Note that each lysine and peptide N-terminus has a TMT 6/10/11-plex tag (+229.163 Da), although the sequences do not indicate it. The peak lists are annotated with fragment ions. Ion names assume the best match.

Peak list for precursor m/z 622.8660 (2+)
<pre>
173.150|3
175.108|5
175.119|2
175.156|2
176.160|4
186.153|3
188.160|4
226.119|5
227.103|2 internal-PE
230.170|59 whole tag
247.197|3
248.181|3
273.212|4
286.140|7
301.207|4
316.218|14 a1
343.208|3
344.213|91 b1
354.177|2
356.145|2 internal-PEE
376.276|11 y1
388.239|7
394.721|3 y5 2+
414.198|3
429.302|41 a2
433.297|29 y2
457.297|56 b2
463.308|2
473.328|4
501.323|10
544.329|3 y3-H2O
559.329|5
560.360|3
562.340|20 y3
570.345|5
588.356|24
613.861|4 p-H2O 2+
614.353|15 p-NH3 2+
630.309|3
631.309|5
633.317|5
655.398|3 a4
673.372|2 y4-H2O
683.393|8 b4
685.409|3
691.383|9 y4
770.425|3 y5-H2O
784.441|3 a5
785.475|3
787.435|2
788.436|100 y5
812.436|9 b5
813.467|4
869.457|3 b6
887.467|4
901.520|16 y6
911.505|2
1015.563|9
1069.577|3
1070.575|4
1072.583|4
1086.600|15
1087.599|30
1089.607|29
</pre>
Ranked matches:
1) NLPEEGK - very high
Elemental formula: C49[13C]8H95N11[15N]2O17
Calculated mass: 1243.7178 Da
Explained intensity: 68%
Source protein: Ataxin-2 homolog (Atx2, Q8SWR8)
Observed mass: 1243.717 Da
Order not shown by the fragments: none

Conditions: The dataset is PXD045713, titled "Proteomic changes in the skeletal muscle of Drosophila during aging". Species sampled: Drosophila melanogaster. Conditions of this sample: run type: fraction series; strain: w1118; material: thorax (skeletal muscle), male; mixed conditions: age 1 week and 8 weeks; fraction: 6. The enzyme used for digestion was trypsin. These are HCD spectra acquired on Orbitrap Fusion.